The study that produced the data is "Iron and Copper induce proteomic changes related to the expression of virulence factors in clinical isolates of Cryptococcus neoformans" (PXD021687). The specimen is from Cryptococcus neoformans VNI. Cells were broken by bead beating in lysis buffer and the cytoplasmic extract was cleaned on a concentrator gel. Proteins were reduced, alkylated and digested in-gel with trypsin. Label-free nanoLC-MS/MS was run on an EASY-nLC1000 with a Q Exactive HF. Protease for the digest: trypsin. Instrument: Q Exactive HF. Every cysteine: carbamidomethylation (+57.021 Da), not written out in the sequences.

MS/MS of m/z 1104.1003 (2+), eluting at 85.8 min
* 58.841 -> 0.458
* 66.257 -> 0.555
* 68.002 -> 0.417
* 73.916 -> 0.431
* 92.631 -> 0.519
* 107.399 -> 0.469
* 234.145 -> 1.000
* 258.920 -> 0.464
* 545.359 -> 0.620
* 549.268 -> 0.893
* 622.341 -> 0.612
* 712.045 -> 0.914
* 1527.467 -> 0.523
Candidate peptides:
#1 STAAAFLEGKPNITLASSTISK (0.60)
Labelled peaks:
* 58.841 -> 0.458 [?]
* 66.257 -> 0.555 [?]
* 68.002 -> 0.417 [?]
* 73.916 -> 0.431 [?]
* 92.631 -> 0.519 [?]
* 107.399 -> 0.469 [?]
* 234.145 -> 1.000 [y2]
* 258.920 -> 0.464 [?]
* 545.359 -> 0.620 [?]
* 549.268 -> 0.893 [b6]
* 622.341 -> 0.612 [y6]
* 712.045 -> 0.914 [?]
* 1527.467 -> 0.523 [?]